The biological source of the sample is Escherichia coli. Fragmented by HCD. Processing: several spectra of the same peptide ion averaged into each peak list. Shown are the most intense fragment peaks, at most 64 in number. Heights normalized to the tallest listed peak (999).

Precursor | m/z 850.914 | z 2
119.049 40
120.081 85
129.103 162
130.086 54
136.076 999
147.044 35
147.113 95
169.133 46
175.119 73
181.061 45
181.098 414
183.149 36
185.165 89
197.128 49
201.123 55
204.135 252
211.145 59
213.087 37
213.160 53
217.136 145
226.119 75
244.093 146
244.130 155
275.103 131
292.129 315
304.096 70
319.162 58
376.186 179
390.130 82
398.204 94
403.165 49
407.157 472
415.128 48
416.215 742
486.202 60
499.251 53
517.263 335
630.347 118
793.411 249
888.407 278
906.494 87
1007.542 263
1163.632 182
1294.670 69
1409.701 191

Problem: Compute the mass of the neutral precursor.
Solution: 1699.813 Da [(m/z − 1.00728) × 2].

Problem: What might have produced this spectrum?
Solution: YQDMGVTIYLTPDGK (prob. 0.99)

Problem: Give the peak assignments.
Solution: 136.076 = immonium Y | 416.215 = y(4) | 407.157 = b(3) | 517.263 = y(5) | 292.129 = b(2) | 1007.542 = y(9) | 204.135 = y(2) | 793.411 = y(7) | 1409.701 = y(13) | 1163.632 = y(11) | 129.103 = y(1)-H2O | 244.093 = QD internal | 275.103 = b(2)-NH3 | 630.347 = y(6) | 147.113 = y(1) | 398.204 = y(4)-H2O | 906.494 = y(8) | 390.130 = b(3)-NH3 | 304.096 = DMG internal | 1294.670 = y(12) | 319.162 = y(3) | 201.123 = VT internal | 130.086 = y(1)-NH3 | 499.251 = y(5)-H2O | 403.165 = DMGV internal | 213.087 = PD internal

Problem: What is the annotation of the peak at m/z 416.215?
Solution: Peak m/z 416.215 -> y(4): the last 4 residues (PDGK), charge 1+.